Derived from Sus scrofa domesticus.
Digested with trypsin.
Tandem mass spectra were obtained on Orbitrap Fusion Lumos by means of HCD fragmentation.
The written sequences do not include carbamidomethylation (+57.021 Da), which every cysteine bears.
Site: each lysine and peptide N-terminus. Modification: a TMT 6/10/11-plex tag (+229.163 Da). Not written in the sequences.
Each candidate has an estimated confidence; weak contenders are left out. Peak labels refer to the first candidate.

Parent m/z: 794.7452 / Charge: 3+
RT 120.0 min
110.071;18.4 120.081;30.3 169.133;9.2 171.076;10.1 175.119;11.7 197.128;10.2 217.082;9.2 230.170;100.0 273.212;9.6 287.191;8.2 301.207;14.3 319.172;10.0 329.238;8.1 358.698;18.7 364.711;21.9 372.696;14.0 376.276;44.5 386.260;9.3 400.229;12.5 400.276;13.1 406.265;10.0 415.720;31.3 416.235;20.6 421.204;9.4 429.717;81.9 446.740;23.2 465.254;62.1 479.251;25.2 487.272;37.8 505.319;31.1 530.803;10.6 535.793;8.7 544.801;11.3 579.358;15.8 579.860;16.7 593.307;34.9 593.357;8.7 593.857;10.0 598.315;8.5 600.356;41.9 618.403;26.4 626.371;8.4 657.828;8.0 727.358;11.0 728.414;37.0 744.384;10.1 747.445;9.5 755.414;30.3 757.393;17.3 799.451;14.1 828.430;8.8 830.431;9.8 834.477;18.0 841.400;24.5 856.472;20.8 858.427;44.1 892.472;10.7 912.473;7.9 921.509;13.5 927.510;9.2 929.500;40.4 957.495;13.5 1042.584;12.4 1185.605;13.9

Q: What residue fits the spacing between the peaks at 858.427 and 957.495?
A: The spacing comes out at 99.068. That corresponds to valine (V), residue mass 99.068.

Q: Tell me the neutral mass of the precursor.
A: 2381.214 Da = 3 × (m/z − 1.00728).

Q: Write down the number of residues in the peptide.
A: The peptide has 16 residues.

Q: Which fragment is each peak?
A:
ion	m/z
imm(F)	120.081
intact tag	230.170
b4^2+	372.696
y1	376.276
b5-NH3^2+	421.204
b5^2+	429.717
b6^2+	479.251
y2	505.319
b7^2+	535.793
b8^2+	593.307
b3-NH3	598.315
y3	618.403
b9^2+	657.828
b4-NH3	727.358
b4	744.384
y4	747.445
a5	830.431
y5	834.477
b5-NH3	841.400
b5	858.427
y6	921.509
a6	929.500
b6	957.495
b8	1185.605

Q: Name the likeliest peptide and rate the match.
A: RDNENVIN[+0.9840]EFSSELEK [99%]

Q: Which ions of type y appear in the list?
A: y1, y2, y3, y4, y5 and y6.